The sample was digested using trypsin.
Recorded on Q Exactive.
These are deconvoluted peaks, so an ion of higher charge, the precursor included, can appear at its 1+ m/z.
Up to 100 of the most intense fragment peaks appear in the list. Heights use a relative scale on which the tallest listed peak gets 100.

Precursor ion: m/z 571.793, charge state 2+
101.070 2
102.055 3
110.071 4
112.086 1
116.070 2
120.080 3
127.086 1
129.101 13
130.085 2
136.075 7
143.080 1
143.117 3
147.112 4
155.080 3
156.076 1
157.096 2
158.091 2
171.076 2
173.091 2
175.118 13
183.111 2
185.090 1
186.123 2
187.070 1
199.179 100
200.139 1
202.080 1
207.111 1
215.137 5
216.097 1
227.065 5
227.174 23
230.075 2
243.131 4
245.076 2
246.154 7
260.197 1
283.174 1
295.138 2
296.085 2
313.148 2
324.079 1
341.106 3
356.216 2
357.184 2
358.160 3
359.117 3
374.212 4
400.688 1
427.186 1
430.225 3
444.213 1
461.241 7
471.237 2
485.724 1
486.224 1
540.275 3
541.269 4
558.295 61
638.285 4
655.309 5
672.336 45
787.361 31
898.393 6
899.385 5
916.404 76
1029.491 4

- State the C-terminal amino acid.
  R (arginine).

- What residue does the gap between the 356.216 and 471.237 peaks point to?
  They sit 115.021 apart, and that matches aspartate (D) (residue mass 115.027).

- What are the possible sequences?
  LIEDNPSQAR
Match probability: 0.99
Other possibilities: none close

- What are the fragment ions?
  175.118 = y1; 246.154 = y2; 374.212 = y3; 461.241 = y4; 558.295 = y5; 672.336 = y6; 787.361 = y7; 916.404 = y8; 1029.491 = y9; 227.174 = b2; 356.216 = b3; 471.237 = b4; 158.091 = y1-NH3; 357.184 = y3-NH3; 444.213 = y4-NH3; 541.269 = y5-NH3; 655.309 = y6-NH3; 898.393 = y8-H2O; 899.385 = y8-NH3; 199.179 = a2; 157.096 = int(PS-CO); 185.090 = int(PS); 202.080 = int(DN-CO); 215.137 = int(IE-CO); 216.097 = int(SQ); 227.065 = int(ED-H2O); 230.075 = int(DN); 243.131 = int(IE); 245.076 = int(ED); 295.138 = int(PSQ-H2O); 313.148 = int(PSQ); 341.106 = int(EDN-H2O); 358.160 = int(IED); 359.117 = int(EDN); 101.070 = imm. Q; 102.055 = imm. E; 112.086 = imm. R-NH3

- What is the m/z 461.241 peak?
  Assignment for m/z 461.241: y4, i.e. the last 4 residues (SQAR), charge 1+.

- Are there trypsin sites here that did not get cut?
  No missed sites.

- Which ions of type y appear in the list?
  y1, y2, y3, y4, y5, y6, y7, y8 and y9.

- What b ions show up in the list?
  b2, b3 and b4.